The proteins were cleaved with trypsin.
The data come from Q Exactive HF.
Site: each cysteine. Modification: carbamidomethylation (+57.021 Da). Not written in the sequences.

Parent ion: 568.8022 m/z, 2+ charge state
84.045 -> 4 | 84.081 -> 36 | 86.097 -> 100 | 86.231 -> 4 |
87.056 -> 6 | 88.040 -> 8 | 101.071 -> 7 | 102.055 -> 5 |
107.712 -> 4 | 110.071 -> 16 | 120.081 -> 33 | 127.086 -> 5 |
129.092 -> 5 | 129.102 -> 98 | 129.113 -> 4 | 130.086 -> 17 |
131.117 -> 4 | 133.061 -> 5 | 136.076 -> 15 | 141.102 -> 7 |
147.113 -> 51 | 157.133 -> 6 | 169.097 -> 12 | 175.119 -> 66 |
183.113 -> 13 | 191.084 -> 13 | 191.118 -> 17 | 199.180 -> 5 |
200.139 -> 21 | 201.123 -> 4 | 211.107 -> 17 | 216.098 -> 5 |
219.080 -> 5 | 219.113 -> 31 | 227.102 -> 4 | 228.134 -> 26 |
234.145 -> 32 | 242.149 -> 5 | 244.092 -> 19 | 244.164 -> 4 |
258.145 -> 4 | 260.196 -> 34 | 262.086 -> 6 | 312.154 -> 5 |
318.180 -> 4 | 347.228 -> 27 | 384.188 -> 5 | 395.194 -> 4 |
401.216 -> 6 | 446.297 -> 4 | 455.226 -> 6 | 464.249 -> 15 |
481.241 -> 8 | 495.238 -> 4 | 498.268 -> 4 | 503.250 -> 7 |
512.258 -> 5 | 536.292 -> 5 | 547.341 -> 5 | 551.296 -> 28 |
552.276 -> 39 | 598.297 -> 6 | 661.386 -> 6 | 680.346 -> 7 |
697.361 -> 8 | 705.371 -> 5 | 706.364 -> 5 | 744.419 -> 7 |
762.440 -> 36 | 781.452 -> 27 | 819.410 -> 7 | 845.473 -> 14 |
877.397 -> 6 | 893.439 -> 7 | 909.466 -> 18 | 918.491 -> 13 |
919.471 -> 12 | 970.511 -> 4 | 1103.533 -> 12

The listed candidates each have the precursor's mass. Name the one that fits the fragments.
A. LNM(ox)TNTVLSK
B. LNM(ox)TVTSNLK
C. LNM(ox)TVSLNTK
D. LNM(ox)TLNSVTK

A - LNM(ox)TNTVLSK. Compare the matched b and y ions: 10 for A, 8 for B, 6 for C and 7 for D.

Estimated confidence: 99%
Peak identities: 147.113 [y1], 234.145 [y2], 347.228 [y3], 446.297 [y4], 547.341 [y5], 661.386 [y6], 762.440 [y7], 909.466 [y8], 512.258 [y9^2+], 228.134 [b2], 129.102 [y1-H2O], 130.086 [y1-NH3], 744.419 [y7-H2O], 845.473 [y8-CH4SO], 503.250 [y9-H2O^2+], 211.107 [b2-NH3], 200.139 [a2], 84.081 [imm K-NH3], 86.097 [imm L/I], 87.056 [imm N]